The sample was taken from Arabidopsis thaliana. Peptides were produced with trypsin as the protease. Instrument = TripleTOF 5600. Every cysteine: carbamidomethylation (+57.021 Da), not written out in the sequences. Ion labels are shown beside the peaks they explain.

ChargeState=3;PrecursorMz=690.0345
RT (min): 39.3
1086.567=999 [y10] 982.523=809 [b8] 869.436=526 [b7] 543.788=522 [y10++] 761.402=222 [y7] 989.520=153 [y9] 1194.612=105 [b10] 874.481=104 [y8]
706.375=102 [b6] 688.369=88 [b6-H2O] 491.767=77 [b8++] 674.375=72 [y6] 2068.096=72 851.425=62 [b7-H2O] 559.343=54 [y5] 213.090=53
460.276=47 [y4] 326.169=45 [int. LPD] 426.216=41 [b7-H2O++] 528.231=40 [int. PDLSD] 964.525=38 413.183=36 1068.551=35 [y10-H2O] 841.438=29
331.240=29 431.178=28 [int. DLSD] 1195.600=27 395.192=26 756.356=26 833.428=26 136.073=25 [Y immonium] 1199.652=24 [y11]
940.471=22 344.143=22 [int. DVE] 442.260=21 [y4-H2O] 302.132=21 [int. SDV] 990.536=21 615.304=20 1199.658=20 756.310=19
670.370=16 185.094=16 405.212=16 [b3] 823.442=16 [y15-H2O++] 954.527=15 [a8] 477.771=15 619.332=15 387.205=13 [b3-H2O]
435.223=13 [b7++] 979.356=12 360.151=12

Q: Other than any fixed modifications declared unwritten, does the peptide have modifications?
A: No modifications to list.

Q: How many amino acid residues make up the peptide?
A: Residue count: 18.

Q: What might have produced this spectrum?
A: KFETLSYLPDLSDVELAK
Confidence in the match: 99%

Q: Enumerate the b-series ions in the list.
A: b3, b6, b7, b8 and b10.

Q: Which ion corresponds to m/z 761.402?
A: m/z: 761.402 | Ion: y7 | Description: the last 7 residues (SDVELAK), charge 1+

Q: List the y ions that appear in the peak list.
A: y4, y5, y6, y7, y8, y9, y10 and y11.

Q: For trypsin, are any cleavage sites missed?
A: Yes: after K1 (1 in all).